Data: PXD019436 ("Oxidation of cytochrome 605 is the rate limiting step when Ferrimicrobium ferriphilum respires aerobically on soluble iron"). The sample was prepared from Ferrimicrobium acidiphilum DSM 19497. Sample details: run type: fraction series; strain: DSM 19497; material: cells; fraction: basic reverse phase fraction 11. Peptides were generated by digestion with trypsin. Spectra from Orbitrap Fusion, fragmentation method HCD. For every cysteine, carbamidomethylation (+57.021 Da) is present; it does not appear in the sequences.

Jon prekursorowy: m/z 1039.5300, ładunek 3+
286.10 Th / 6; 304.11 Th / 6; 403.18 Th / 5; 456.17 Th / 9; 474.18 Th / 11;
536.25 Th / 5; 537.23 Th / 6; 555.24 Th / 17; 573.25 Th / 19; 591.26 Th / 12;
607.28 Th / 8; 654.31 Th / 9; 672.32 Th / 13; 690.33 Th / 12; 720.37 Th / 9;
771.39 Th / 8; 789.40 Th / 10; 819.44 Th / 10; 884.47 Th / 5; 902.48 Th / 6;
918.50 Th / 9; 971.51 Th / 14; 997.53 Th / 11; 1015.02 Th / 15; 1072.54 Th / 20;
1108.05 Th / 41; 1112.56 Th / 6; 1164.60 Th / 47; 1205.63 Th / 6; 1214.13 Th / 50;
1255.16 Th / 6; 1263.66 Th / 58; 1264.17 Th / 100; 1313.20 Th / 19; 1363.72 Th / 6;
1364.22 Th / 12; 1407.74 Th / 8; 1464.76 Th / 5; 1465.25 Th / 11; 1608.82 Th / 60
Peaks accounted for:
| m/z | ion |
|---|---|
| 997.53 | y9 |
| 1112.56 | y10 |
| 1608.82 | y15 |
| 971.51 | y18 2+ |
| 1015.02 | y19 2+ |
| 1072.54 | y20 2+ |
| 1108.05 | y21 2+ |
| 1164.60 | y22 2+ |
| 1214.13 | y23 2+ |
| 1263.66 | y24 2+ |
| 1313.20 | y25 2+ |
| 1363.72 | y26 2+ |
| 1464.76 | y28 2+ |
| 304.11 | b3 |
| 591.26 | b6 |
| 690.33 | b7 |
| 789.40 | b8 |
| 902.48 | b9 |
| 1205.63 | y23-NH3 2+ |
| 1255.16 | y24-NH3 2+ |
| 286.10 | b3-H2O |
| 474.18 | b5-H2O |
| 573.25 | b6-H2O |
| 672.32 | b7-H2O |
| 771.39 | b8-H2O |
| 884.47 | b9-H2O |
| 403.18 | DSTV internal |
| 1264.17 | y24 2+ 13C |
| 1364.22 | y26 2+ 13C |
| 1465.25 | y28 2+ 13C |
Match: STDSTVVVLADSPHVPLTNADSTYLTGLSR
Probability: 90%
Next best: -
Mods: none; Monoisotopic mass: 3115.5673 Da; Precursor error: +0.3 ppm; Explained intensity: 87%; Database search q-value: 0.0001; From protein: Membrane transport protein mmpL8 (mmpL8, A0A0D8FY34); Location: 68-97; Protein's organism: Ferrimicrobium acidiphilum; Precursor neutral mass: 3115.568 Da; Residues whose order the peaks leave open: S1-T2, P13-V15, P16-A20, S22-R30